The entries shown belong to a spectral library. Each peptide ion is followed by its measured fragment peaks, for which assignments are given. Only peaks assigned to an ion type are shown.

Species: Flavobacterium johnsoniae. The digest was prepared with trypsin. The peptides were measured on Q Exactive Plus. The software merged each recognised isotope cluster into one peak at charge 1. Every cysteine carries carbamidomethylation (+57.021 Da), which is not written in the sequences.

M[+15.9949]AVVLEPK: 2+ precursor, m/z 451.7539
70.066 17 imm. P
72.081 37 imm. V
84.045 8 imm. E-H2O
84.081 54 imm. K-NH3
86.097 100 imm. L/I
102.055 9 imm. E
129.102 81 y1-H2O
130.086 20 y1-NH3
147.113 26 y1
191.085 36 a2
219.080 21 b2
226.154 23 y2-H2O
244.165 92 y2
254.149 11 b3-CH4SO
318.148 26 b3
355.197 13 y3-H2O
486.289 13 y4
585.359 39 y5
595.344 7 b6-CH4SO
684.429 23 y6
Assignment confidence: almost certain